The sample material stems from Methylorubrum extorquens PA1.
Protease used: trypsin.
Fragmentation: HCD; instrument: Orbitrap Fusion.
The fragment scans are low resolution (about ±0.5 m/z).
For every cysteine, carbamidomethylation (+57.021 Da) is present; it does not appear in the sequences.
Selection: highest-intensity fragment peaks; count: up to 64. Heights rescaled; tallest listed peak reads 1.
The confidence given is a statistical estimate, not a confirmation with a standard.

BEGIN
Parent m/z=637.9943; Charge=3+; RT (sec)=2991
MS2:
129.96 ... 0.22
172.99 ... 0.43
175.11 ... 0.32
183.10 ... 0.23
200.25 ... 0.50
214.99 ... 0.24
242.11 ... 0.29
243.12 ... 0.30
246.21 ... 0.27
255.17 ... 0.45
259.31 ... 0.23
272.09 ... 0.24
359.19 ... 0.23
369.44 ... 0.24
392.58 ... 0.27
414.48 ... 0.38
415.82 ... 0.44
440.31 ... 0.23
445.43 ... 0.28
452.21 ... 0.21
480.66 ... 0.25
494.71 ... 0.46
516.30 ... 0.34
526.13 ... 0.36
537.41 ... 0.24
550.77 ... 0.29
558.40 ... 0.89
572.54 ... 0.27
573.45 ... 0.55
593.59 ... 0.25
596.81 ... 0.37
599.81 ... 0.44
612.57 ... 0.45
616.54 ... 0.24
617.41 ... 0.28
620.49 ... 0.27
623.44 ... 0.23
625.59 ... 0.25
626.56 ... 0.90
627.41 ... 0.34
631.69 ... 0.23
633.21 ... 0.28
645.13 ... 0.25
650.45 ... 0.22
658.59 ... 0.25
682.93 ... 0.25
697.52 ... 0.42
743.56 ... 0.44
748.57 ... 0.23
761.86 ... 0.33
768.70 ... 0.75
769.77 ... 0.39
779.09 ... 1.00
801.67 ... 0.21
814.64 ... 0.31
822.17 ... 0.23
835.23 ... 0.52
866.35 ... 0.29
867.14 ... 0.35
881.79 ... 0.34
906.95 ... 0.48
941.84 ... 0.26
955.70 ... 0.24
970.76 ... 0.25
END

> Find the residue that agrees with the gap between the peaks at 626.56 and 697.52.
The gap equals 70.96 and corresponds to alanine (A), which has a residue mass of 71.04.

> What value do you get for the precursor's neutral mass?
1910.961 Da = 3 × (m/z − 1.00728).

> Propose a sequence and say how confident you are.
VGQAASM[Oxidation]GSLLLAAGEAGHR, very high, 99%

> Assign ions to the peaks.
y(1) = 175.11; y(3) = 369.44; y(4) = 440.31; b(11)^2 = 516.30; y(6) = 626.56; y(6) iso1 = 627.41; y(7) = 697.52; y(15)^2 = 743.56; y(8) = 768.70; y(8) iso1 = 769.77; y(16)^2 = 779.09; y(17)^2 = 814.64; y(9) = 881.79

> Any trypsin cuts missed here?
None were missed.